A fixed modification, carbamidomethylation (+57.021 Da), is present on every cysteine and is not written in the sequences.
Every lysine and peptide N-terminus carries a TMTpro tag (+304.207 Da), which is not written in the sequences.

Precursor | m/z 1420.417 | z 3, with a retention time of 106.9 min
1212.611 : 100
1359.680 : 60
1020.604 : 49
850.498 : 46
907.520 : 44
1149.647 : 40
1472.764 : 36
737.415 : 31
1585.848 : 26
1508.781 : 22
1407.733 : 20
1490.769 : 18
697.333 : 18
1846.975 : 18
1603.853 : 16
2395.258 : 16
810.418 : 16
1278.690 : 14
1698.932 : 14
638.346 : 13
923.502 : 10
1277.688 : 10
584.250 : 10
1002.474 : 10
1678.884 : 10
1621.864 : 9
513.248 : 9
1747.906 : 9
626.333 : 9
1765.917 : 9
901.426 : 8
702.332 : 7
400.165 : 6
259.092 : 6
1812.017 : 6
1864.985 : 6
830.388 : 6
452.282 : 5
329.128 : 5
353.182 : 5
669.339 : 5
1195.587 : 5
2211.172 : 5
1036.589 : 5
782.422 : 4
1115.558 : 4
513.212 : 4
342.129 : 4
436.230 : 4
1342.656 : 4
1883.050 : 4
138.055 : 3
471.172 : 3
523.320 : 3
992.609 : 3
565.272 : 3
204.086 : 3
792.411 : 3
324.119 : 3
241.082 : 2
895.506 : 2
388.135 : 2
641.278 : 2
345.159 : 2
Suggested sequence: FADVLGLEEETLGSVPSPACALLLLFPLTAQHENFR (prob. 99%)
Modifications: only the fixed ones
Elemental formula: C188[13C]7H305N45[15N]2O57S
Bond coverage: 30 of 35
Protein match: Ubiquitin carboxyl-terminal hydrolase isozyme L1 (Uchl1, Q00981)
Residues: 28-63
Protein's organism: Rattus norvegicus
Measured neutral mass: 4258.229 Da
Stretches of unproven order: P16-S17, P18-C20, N34-R36
What each peak is: 241.08 EE-H2O internal; 259.09 EE internal; 329.13 PAC internal; 345.16 CAL internal; 353.18 PSPA internal; 388.14 EEE internal; 400.17 PACA internal; 436.23 y3; 452.28 b1; 513.21 PSPAC internal; 513.25 PACAL internal; 523.32 b2; 565.27 y4; 584.25 PSPACA internal; 626.33 PACALL internal; 638.35 b3; 702.33 y5; 737.42 b4; 830.39 y6; 850.50 b5; 901.43 y7; 907.52 b6; 992.61 a7; 1002.47 y8; 1020.60 b7; 1115.56 y9; 1149.65 b8; 1195.59 y10-NH3; 1212.61 y10; 1278.69 b9; 1342.66 y11-NH3; 1359.68 y11; 1407.73 b10; 1472.76 y12; 1490.77 b11-H2O; 1508.78 b11; 1585.85 y13; 1603.85 b12-H2O; 1621.86 b12; 1678.88 b13; 1698.93 y14; 1747.91 b14-H2O; 1765.92 b14; 1812.02 y15; 1846.98 b15-H2O; 1864.99 b15; 1883.05 y16; 2211.17 y19; 2395.26 y21

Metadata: The sample was prepared from Rattus norvegicus. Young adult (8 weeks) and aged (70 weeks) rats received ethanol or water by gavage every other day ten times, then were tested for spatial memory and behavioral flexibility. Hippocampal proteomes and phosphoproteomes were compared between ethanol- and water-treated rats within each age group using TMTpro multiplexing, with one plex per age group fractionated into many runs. Experimental condition: material: hippocampus; time: aged (70 weeks old at start); tmt mix: ethanol gavage and water gavage rats; fraction: 19. Peptides were generated by digestion with trypsin. Measured on Q Exactive HF.